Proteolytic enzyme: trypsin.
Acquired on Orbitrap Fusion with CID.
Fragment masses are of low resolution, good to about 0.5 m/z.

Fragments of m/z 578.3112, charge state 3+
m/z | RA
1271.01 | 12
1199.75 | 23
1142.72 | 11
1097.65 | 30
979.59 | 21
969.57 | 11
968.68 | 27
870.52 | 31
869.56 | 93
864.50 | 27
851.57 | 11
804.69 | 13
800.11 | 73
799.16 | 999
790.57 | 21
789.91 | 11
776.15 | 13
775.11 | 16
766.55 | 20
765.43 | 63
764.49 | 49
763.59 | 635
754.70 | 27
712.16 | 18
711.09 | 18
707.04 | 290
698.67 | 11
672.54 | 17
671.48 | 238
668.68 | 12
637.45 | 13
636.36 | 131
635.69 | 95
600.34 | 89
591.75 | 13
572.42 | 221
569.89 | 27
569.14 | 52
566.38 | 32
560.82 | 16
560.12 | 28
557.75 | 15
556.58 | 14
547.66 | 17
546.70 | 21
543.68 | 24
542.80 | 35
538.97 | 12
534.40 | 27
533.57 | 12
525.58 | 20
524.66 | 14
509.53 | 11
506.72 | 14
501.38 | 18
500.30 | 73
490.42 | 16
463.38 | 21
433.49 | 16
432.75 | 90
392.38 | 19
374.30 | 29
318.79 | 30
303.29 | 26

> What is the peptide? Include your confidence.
{"K[Label:13C(6)15N(2)]ALAAAGYDVEK[Label:13C(6)15N(2)]NNSR[Label:13C(6)15N(4)]": 0.99}

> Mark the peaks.
b3-H2O = 303.29, y5(2+) = 318.79, b4-H2O = 374.30, y7(2+) = 432.75, b5 = 463.38, y4 = 500.30, y4 13C = 501.38, b6 = 534.40, y10(2+) = 600.34, y11(2+) = 635.69, y5 = 636.36, y5 13C = 637.45, y12(2+) = 671.48, y13(2+) = 707.04, y14(2+) = 763.59, y6 = 765.43, y6 13C = 766.55, y15(2+) = 799.16, y7 = 864.50, b9 = 869.56, b9 13C = 870.52, b10 = 968.68, b10 13C = 969.57, y8 = 979.59, b11 = 1097.65, y10 = 1199.75

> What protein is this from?
Histone H1.2 (H1-2, P15864), residues 64 to 79 (not unique: other genes encoding it, 4).